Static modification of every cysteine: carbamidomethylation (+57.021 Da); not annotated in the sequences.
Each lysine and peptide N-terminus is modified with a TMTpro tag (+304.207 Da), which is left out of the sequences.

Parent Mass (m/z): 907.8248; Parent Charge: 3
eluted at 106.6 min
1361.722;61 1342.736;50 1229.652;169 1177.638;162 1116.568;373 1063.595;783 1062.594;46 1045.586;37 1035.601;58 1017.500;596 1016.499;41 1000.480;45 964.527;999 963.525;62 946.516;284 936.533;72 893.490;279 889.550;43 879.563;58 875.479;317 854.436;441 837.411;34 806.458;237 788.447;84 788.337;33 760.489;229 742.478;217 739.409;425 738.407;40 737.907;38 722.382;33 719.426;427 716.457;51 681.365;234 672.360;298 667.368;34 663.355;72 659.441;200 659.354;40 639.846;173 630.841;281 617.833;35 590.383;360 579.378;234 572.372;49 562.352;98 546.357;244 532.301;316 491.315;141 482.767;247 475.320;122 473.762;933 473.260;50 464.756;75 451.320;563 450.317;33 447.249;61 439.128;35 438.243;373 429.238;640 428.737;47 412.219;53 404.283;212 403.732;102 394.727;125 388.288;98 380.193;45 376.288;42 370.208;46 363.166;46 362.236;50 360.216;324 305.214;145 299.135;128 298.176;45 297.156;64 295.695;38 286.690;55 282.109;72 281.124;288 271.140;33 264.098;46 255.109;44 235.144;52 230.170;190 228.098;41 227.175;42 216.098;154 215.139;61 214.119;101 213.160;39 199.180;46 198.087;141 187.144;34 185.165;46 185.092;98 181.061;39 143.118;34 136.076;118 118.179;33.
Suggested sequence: VSVESSAVNTTLIVYDCQK
Confidence: near certain, 99%
Modified residues: only the fixed ones | Formula: C106[13C]14H199N25[15N]4O39S | Mass error: -1.0 ppm | Matched intensity: 54% | Protein match: Titin (TTN, Q8WZ42) | Position in protein: 20956-20974 | Species: Homo sapiens | Precursor neutral mass: 2720.453 Da | Order not shown by the fragments: none
Fragment matches:
y1	451.32
y2	579.38
y3	739.41
y3^2+	370.21
y4	854.44
y5	1017.50
y6	1116.57
y7	1229.65
y8	1342.74
b1	404.28
b2	491.32
b3	590.38
b4	719.43
b5	806.46
b6	893.49
b7	964.53
b8	1063.60
b9	1177.64
y2-NH3	562.35
y4-NH3	837.41
y5-NH3	1000.48
y8-NH3^2+	663.36
b3-H2O	572.37
b5-H2O	788.45
b6-H2O	875.48
b7-H2O	946.52
b8-H2O	1045.59
b11-H2O	1361.72
a1	376.29
a7	936.53
a8	1035.60
internal-IV-CO	185.17
internal-TL-CO	187.14
internal-NT-H2O	198.09
internal-LI-CO	199.18
internal-IV	213.16
internal-VN	214.12
internal-TL	215.14
internal-NT	216.10
internal-LI	227.18
internal-YDC	439.13
immonium Y	136.08
tag ion	305.21

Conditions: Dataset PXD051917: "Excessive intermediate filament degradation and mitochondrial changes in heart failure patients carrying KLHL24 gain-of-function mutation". The biological source of the sample is Homo sapiens. The digesting enzyme was trypsin. Fragmentation was carried out by HCD, with Orbitrap Exploris 480 as the instrument.